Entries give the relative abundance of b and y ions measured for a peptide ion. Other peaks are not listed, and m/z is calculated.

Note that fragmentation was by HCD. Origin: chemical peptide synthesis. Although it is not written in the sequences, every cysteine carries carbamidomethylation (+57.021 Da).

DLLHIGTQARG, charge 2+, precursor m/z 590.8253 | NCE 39
229.118	21	b2
232.140	2	y2
303.178	3	y3
342.202	2	b3
420.228	33	y8^2
431.236	4	y4
476.770	3	y9^2
479.261	22	b4
532.284	8	y5
589.305	100	y6
592.345	2	b5
702.389	76	y7
839.448	35	y8
952.532	5	y9

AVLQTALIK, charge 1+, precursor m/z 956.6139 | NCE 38
147.113	54	y1
171.113	100	b2
260.197	56	y2
284.197	67	b3
373.281	29	y3
412.255	21	b4
513.303	35	b5
545.366	28	y5
584.340	28	b6
786.508	7	y7

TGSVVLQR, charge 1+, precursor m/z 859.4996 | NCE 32
175.119	100	y1
246.108	23	b3
303.178	11	y2
345.177	47	b4
444.245	46	b5
515.330	9	y4
557.329	15	b6
614.398	8	y5

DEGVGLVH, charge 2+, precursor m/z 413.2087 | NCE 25
156.077	38	y1
245.077	54	b2
255.145	21	y2
262.663	2	y5^2
302.098	39	b3
368.229	4	y3
401.167	4	b4
425.251	70	y4
524.319	11	y5
581.341	100	y6

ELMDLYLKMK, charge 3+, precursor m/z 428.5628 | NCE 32
147.113	28	y1
243.134	4	b2
260.170	3	y4^2
278.153	48	y2
341.701	17	y5^2
398.243	17	y6^2
406.248	57	y3
455.757	22	y7^2
489.201	2	b4
519.332	77	y4
521.277	20	y8^2
682.396	100	y5
795.480	34	y6
910.507	44	y7
1041.547	2	y8

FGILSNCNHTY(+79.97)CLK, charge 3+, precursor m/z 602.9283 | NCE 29
147.113	13	y1
205.097	23	b2
260.197	4	y2
318.181	22	b3
420.228	5	y3
451.186	4	y6^2
508.207	1	y7^2
588.222	7	y8^2
645.244	20	y9^2
663.257	7	y4
688.760	93	y10^2
745.302	100	y11^2
764.305	10	y5
801.844	19	y12^2
830.355	47	y13^2
901.364	7	y6
1015.407	4	y7
1175.437	1	y8
1376.512	4	y10